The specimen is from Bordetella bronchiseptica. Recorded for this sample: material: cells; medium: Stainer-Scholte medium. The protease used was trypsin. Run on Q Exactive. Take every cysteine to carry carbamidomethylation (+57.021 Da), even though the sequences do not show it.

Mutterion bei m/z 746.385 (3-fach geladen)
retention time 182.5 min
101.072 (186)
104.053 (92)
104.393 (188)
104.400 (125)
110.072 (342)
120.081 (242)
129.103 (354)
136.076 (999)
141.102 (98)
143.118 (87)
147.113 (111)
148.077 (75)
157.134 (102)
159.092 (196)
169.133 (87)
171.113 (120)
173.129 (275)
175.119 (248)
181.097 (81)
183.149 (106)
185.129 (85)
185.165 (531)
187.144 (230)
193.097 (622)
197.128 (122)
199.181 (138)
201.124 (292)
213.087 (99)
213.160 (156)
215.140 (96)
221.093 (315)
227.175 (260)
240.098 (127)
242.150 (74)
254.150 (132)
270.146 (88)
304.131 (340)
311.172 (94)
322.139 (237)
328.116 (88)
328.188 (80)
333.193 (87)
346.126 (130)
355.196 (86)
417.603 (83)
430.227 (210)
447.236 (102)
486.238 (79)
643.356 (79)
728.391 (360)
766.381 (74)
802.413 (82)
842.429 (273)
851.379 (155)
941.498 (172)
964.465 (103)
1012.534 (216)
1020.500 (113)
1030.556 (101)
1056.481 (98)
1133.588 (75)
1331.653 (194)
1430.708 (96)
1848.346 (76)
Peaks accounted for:
mz,ion
147.113,y1
728.391,y6
842.429,y7
941.498,y8
1012.534,y9
1331.653,y12
1430.708,y13
766.381,y14²⁺
221.093,b2
322.139,b3
129.103,y1-H2O
304.131,b3-H2O
193.097,a2
311.172,VNP internal
104.053,Imm-M
136.076,Imm-Y
Hits:
1) GYTLSIATVSTMAVNPACRPK [very high]
Modified residues: only the fixed ones
Intensity explained: 40%
Backbone bonds with an ion: 10 of 20
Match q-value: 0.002
From protein: Tripartite tricarboxylate transporter family receptor (L490_3873, A0ABR4RAC9)
Taxon: Bordetella bronchiseptica
Observed mass: 2236.133 Da
Order not fixed by the main ion series: G1-Y2, L4-A7, S10-M12, P16-P20